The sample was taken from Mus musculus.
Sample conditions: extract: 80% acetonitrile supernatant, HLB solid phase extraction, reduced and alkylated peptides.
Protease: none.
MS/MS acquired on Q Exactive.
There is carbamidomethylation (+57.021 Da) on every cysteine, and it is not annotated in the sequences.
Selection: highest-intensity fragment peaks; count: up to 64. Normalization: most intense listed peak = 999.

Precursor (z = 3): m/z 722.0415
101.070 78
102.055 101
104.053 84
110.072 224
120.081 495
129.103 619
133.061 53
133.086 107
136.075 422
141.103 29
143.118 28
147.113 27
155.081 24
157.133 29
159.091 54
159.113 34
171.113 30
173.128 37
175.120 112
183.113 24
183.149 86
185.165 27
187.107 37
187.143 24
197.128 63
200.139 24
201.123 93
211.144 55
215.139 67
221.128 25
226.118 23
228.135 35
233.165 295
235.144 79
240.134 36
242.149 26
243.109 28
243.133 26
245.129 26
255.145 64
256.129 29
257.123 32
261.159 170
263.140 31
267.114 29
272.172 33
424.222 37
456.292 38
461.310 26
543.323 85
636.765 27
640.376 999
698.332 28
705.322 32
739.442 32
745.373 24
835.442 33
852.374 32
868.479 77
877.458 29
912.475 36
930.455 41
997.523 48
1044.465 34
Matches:
- FLYMEKNQLEEVPSALPR (very high)
Mods: none | Mass error: -0.3 ppm | Share of listed intensity explained: 62% | From protein: Prolargin (Prelp, Q9JK53) | Residues: 150-167 | Organism: Mus musculus | Observed mass: 2163.103 Da
What each peak is: 101.07 imm Q; 102.06 imm E; 104.05 imm M; 120.08 imm F; 136.08 imm Y; 175.12 y1; 183.15 int. LP-28; 197.13 int. VP; 211.14 int. LP; 215.14 int. LE-28; 233.17 a2; 242.15 int. QL; 243.11 int. NQ; 243.13 int. LE; 255.15 y2-17; 256.13 int. PSA; 261.16 b2; 272.17 y2; 424.22 b3; 456.29 y4; 543.32 y5; 640.38 y6; 739.44 y7; 868.48 y8; 997.52 y9